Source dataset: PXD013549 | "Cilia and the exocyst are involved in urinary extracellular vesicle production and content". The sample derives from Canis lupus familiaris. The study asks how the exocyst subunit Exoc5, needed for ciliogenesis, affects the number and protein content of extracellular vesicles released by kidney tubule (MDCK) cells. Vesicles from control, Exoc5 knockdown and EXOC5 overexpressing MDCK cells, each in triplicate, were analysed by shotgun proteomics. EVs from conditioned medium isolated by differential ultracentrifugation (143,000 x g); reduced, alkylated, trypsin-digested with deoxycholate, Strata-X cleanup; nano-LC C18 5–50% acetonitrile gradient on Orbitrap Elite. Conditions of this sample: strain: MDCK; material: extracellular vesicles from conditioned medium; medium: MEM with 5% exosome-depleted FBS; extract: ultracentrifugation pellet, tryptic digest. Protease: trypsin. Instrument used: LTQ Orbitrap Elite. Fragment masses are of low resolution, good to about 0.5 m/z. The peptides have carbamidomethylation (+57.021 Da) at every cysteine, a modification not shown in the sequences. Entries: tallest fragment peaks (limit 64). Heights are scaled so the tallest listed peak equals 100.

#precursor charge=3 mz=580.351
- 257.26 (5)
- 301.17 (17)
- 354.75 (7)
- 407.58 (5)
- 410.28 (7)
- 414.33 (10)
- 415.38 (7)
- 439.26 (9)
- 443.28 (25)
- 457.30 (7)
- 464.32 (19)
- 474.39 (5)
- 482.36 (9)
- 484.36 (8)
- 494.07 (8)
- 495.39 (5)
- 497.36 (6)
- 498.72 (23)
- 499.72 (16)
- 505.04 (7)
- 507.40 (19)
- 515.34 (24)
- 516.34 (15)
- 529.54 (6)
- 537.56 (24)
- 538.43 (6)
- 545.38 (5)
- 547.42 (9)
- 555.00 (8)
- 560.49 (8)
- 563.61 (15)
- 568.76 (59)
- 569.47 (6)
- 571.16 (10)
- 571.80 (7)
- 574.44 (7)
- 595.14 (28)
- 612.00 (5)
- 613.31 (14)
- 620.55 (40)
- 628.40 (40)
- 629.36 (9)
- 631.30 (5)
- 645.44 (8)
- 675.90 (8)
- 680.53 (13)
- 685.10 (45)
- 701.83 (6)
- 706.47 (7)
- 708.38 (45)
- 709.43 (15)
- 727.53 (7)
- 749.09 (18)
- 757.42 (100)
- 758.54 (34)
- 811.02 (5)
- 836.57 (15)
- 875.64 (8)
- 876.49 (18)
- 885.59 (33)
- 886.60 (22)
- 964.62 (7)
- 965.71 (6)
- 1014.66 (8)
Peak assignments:
- 301.17: y3
- 414.33: y4
- 443.28: y8^2+
- 497.36: y5-H2O
- 507.40: y9^2+
- 515.34: y5
- 537.56: y14^3+
- 547.42: b9-H2O^2+
- 613.31: b5
- 620.55: y11^2+
- 628.40: y6
- 629.36: y6 13C
- 675.90: y12-H2O^2+
- 685.10: y12^2+
- 708.38: b6-H2O
- 749.09: y13^2+
- 757.42: y7
- 758.54: y7 13C
- 885.59: y8
- 886.60: y8 13C
- 964.62: b8-H2O
Putative peptide: ELKELIQKELTIGPK
Reliability: firm
Mods: none | Chemical formula: C79H139N19O24 | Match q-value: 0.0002 | Order not fixed by the main ion series: G13-K15